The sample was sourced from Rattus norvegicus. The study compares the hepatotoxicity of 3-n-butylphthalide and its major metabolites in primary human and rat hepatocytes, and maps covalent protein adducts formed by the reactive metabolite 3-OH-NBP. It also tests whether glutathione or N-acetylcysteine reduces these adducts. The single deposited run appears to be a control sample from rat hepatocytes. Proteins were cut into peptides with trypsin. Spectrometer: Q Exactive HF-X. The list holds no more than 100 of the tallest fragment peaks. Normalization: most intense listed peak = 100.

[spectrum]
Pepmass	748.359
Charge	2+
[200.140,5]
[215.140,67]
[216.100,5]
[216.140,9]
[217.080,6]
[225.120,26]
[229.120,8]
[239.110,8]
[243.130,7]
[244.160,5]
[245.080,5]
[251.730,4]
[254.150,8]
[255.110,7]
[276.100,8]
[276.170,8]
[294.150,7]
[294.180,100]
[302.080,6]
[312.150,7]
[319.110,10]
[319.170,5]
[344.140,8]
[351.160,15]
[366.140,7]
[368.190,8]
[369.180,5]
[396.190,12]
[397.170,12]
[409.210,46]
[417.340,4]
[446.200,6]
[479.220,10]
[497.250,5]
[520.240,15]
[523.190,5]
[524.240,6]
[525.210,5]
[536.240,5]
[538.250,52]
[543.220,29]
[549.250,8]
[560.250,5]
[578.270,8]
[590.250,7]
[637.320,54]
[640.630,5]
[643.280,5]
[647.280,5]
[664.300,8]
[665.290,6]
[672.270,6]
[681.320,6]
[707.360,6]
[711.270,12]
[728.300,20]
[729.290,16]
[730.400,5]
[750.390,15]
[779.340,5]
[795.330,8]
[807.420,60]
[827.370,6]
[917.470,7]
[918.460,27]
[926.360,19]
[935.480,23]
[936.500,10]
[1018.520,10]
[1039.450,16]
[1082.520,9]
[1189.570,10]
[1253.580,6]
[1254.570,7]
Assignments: {"215.14": "a2", "225.12": "b2-18", "243.13": "b2", "276.10": "internal M(+15.99)Q", "276.17": "y2-18", "294.18": "y2", "396.19": "b4-18", "397.17": "b4-17", "409.21": "y3", "520.24": "y4-18", "538.25": "y4", "543.22": "b5-18", "637.32": "y5", "672.27": "b6-17", "728.30": "b7-18", "729.29": "b7-17", "750.39": "y6", "807.42": "y7", "917.47": "y8-18", "918.46": "y8-17", "935.48": "y8", "1018.52": "y9-64", "1082.52": "y9", "1253.58": "y11"}
Assignment: ELGNM(+15.99)QGLVEDFK [secure, 99%]
PTMs: oxidation on M5
Monoisotopic mass: 1494.7024 Da
Share of listed intensity explained: 64%
Cleavages seen: 9 of 12
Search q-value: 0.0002
Precursor neutral mass: 1494.703 Da
Cleavage: one end was not made by the enzyme
Residues the ladder does not order: E1-L2, G3-N4, F12-K13